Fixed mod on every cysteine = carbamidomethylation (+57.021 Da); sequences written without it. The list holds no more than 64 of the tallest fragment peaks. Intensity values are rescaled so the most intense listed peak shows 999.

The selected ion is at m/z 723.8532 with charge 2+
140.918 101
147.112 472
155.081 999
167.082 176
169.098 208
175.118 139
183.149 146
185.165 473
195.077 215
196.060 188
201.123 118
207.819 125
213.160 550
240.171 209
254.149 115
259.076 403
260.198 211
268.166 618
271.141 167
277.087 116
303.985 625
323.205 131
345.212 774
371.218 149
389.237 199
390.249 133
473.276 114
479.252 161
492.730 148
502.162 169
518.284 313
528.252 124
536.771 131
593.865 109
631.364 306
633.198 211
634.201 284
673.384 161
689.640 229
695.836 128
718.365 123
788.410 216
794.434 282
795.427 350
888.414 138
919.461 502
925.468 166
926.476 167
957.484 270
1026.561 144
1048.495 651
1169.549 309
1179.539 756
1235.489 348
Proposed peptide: GPIMEMN[Deamidated]SIQPTK, probability 99%
Modified residues: deamidation on N7
Molecular formula: C61H103N15O21S2
Calculated mass: 1445.6894 Da
Error: +1.7 ppm
Share of listed intensity explained: 38%
Bonds covered: 9 of 12
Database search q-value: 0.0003
Taxon: Bos taurus
Peak assignments:
140.918 101 ?
147.112 472 y1
155.081 999 b2
167.082 176 ?
169.098 208 ?
175.118 139 ?
183.149 146 ?
185.165 473 ?
195.077 215 ?
196.060 188 ?
201.123 118 ?
207.819 125 ?
213.160 550 ?
240.171 209 a3
254.149 115 ?
259.076 403 ?
260.198 211 ?
268.166 618 b3
271.141 167 ?
277.087 116 ?
303.985 625 ?
323.205 131 ?
345.212 774 y3
371.218 149 ?
389.237 199 ?
390.249 133 ?
473.276 114 y4
479.252 161 ?
492.730 148 ?
502.162 169 ?
518.284 313 ?
528.252 124 b5
536.771 131 ?
593.865 109 ?
631.364 306 ?
633.198 211 ?
634.201 284 ?
673.384 161 y6
689.640 229 ?
695.836 128 ?
718.365 123 ?
788.410 216 y7
794.434 282 ?
795.427 350 ?
888.414 138 ?
919.461 502 y8
925.468 166 ?
926.476 167 ?
957.484 270 ?
1026.561 144 ?
1048.495 651 y9
1169.549 309 ?
1179.539 756 y10
1235.489 348 ?

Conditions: The sample analysed here came from Bos taurus. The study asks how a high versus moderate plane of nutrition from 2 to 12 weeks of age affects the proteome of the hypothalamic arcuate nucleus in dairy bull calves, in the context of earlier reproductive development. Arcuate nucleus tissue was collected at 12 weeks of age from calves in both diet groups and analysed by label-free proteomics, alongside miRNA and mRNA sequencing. Sample details: material: hypothalamic arcuate nucleus. Cleavage enzyme: trypsin. Precursors were fragmented using HCD; instrument: Q Exactive HF.